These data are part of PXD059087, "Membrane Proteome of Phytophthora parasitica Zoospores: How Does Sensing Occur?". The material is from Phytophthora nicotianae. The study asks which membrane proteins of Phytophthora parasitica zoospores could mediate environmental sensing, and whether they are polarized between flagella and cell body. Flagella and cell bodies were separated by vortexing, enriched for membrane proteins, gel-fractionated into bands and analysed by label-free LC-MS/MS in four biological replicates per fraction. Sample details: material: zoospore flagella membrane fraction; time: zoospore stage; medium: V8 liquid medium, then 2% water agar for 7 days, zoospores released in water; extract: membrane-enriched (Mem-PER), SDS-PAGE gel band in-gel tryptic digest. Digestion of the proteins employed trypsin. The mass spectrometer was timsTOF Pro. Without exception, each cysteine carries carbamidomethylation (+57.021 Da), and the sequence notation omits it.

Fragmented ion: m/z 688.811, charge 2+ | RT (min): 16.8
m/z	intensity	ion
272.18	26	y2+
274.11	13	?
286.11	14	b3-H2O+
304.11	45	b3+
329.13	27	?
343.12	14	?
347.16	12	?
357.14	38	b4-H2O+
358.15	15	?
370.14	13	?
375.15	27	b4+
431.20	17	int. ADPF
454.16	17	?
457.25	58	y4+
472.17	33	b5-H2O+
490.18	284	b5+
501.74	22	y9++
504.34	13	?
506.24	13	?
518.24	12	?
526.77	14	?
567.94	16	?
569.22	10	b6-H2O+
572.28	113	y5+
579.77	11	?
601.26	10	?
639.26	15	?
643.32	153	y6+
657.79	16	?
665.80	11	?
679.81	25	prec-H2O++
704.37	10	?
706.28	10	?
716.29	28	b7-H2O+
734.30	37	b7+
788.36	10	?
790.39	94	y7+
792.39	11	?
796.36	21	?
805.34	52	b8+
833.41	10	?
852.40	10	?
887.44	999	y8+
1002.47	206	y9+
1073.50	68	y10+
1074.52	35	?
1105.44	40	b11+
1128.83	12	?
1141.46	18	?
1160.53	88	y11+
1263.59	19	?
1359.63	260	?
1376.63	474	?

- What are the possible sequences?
  TDSADPFADGQPR (near certain)

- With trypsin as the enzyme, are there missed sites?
  No.

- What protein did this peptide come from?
  Methyltransferase domain-containing protein (L917_13279, W2KT87), residues 285 to 297 (not unique: other genes encoding it, 2).

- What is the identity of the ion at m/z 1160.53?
  mz=1160.53; ion=y11+; description=the last 11 residues (SADPFADGQPR), charge 1+